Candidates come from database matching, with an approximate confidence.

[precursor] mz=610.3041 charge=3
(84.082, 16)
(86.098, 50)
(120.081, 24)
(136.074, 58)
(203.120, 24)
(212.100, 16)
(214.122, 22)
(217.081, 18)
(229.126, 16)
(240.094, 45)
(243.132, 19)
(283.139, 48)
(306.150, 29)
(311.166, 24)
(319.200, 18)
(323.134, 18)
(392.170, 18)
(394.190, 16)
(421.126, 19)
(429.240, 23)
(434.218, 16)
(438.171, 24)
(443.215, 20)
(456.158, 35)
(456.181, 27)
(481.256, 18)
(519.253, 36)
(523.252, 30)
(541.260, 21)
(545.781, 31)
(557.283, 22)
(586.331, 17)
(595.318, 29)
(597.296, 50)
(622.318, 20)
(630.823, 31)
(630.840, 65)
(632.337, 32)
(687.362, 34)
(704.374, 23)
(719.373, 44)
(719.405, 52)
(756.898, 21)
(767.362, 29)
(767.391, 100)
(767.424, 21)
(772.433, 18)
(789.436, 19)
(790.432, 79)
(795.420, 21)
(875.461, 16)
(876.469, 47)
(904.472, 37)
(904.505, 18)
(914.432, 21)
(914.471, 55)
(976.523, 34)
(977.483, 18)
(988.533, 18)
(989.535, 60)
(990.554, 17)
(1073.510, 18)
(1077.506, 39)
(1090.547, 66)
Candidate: [-17.0265]-QQTDIAVNWAGGLHHAK
Assignment confidence: high
Alternatives: none close
Mods: cyclisation to pyroglutamate on the N-terminus
Elemental formula: C81H121N25O24
Monoisotopic mass: 1827.9016 Da
Mass error: -6.1 ppm
Cleavages seen: 8 of 16
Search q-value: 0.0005
Source protein: Histone deacetylase 1 (HDAC1, Q13547)
Species: Homo sapiens
Stretches of unproven order: Q1-Q2, T3-D4, G11-K17
What each peak is:
(84.082, 16) Imm-K-NH3
(86.098, 50) Imm-L/I
(120.081, 24) unknown
(136.074, 58) unknown
(203.120, 24) unknown
(212.100, 16) a2
(214.122, 22) unknown
(217.081, 18) unknown
(229.126, 16) unknown
(240.094, 45) b2
(243.132, 19) unknown
(283.139, 48) unknown
(306.150, 29) unknown
(311.166, 24) unknown
(319.200, 18) unknown
(323.134, 18) b3-H2O
(392.170, 18) unknown
(394.190, 16) unknown
(421.126, 19) unknown
(429.240, 23) unknown
(434.218, 16) unknown
(438.171, 24) b4-H2O
(443.215, 20) unknown
(456.158, 35) unknown
(456.181, 27) b4
(481.256, 18) unknown
(519.253, 36) unknown
(523.252, 30) unknown
(541.260, 21) unknown
(545.781, 31) y10^2+
(557.283, 22) unknown
(586.331, 17) unknown
(595.318, 29) y11^2+
(597.296, 50) unknown
(622.318, 20) y12-NH3^2+
(630.823, 31) unknown
(630.840, 65) y12^2+
(632.337, 32) unknown
(687.362, 34) unknown
(704.374, 23) unknown
(719.373, 44) unknown
(719.405, 52) y7
(756.898, 21) unknown
(767.362, 29) unknown
(767.391, 100) unknown
(767.424, 21) unknown
(772.433, 18) unknown
(789.436, 19) unknown
(790.432, 79) y8
(795.420, 21) y15^2+
(875.461, 16) unknown
(876.469, 47) unknown
(904.472, 37) unknown
(904.505, 18) unknown
(914.432, 21) unknown
(914.471, 55) unknown
(976.523, 34) y9
(977.483, 18) unknown
(988.533, 18) unknown
(989.535, 60) unknown
(990.554, 17) unknown
(1073.510, 18) y10-NH3
(1077.506, 39) unknown
(1090.547, 66) y10

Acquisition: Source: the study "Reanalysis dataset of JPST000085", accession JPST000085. Species of origin: Homo sapiens. Sample conditions: strain: 585A1 induced pluripotent stem cell line; material: cells. The protease used was trypsin. Recorded on TripleTOF 5600.